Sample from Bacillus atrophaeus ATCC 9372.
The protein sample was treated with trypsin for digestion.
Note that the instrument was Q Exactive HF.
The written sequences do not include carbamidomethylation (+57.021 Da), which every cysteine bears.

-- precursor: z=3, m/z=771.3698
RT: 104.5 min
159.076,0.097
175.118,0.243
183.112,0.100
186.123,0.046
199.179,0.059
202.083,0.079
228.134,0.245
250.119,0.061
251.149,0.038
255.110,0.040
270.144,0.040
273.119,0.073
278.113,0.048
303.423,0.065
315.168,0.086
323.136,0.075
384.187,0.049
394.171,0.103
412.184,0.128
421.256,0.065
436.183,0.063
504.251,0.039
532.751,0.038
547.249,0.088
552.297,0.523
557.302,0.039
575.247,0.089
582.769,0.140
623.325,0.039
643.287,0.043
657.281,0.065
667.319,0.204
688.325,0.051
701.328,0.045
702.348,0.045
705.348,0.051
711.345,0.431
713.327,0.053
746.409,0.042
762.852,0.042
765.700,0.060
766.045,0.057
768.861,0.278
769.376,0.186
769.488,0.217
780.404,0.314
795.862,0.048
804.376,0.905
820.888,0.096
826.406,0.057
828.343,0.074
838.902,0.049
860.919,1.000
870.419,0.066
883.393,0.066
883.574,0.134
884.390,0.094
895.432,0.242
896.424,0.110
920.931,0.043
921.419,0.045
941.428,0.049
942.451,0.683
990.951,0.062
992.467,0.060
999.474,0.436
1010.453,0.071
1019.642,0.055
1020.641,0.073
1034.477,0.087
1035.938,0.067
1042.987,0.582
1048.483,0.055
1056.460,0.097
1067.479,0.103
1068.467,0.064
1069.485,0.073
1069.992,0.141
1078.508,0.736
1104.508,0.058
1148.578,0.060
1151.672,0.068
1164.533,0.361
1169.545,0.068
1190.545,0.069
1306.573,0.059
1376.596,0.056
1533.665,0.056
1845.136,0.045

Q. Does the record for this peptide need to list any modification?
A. No modifications to list.

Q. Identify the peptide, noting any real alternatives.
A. GVASNYLADRTPGDDIDMFVR (prob. 99%)

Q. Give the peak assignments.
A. {"860.919": "y15^2+", "804.376": "y14^2+", "1078.508": "y19^2+", "942.451": "y16^2+", "1042.987": "y18^2+", "552.297": "y4", "999.474": "y17^2+", "711.345": "y12^2+", "1164.533": "y10", "780.404": "y6", "768.861": "y13^2+", "228.134": "b3", "175.118": "y1", "895.432": "y7", "667.319": "y5", "1069.992": "y19-17^2+", "582.769": "y10^2+", "412.184": "b5-17", "1067.479": "y9", "159.076": "internal-AS", "575.247": "b6-17", "1034.477": "y18-17^2+", "315.168": "b4", "202.083": "internal-SN", "273.119": "internal-ASN", "1069.485": "b20^2+", "1010.453": "y8", "421.256": "y3", "436.183": "internal-ASNY", "990.951": "y17-17^2+", "250.119": "internal-NY-28", "765.700": "prec-17^3+", "1148.578": "b11", "705.348": "b7", "688.325": "b7-17", "795.862": "y14-17^2+", "278.113": "internal-NY", "702.348": "y12-18^2+", "255.110": "internal-ASN-18"}